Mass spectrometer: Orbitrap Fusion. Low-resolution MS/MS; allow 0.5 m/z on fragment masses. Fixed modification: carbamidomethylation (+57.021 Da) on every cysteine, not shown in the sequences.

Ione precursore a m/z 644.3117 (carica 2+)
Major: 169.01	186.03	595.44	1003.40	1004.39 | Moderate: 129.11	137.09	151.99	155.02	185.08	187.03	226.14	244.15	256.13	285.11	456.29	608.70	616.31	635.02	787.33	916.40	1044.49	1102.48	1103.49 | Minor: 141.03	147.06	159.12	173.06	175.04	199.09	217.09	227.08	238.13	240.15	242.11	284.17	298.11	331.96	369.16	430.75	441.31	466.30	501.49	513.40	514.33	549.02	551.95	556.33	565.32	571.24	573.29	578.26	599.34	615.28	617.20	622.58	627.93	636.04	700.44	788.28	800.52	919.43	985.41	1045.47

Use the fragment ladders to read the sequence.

At charge 2+, a precursor m/z of 644.3117 gives a neutral mass of 1286.609 Da.

In the y series, reading runs from the C-terminus and begins at water plus a proton (19.018):
y ion 155.02: +136.00 = unidentified residues
y ion 256.13: +101.11 = T
y ion 369.16: +113.03 = L/I
y ion 456.29: +87.13 = S
y ion 571.24: +114.95 = D
y ion 700.44: +129.20 = E
y ion 787.33: +86.89 = S
y ion 916.40: +129.07 = E
y ion 1003.40: +87.00 = S
y ion 1102.48: +99.08 = V
Gap between the last y ion and the whole peptide (MH+): 185.14 = possibly A + N, or G + K/Q

The b series is read from the N-terminus and starts from a proton (1.007):
b2 186.03: +185.02 = possibly A + N, or G + K/Q
b3 285.11: +99.08 = V
b ion 919.43: +634.32 = unidentified residues
MH+ - H2O - last b ion: 350.18 = unidentified residues

The steps fix (185.02 Da)VSESEDSLT(136.00 Da), where a mass stands for residues that they leave open. Read L as L or I.

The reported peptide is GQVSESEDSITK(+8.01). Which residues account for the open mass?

Gap 185.02 -> GQ (185.080)
Gap 136.00 -> K(+8.01) (136.109)
Calculated mass 1286.608 Da; observed 1286.609 Da.

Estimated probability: 99%
Assigned peaks: 155.02 -> y1, 256.13 -> y2, 369.16 -> y3, 456.29 -> y4, 571.24 -> y5, 700.44 -> y6, 787.33 -> y7, 916.40 -> y8, 1003.40 -> y9, 1102.48 -> y10, 551.95 -> y10²⁺, 186.03 -> b2, 285.11 -> b3, 919.43 -> b9, 137.09 -> y1-H2O, 238.13 -> y2-H2O, 985.41 -> y9-H2O, 169.01 -> b2-NH3, 788.28 -> y7 13C, 1004.39 -> y9 13C, 1103.49 -> y10 13C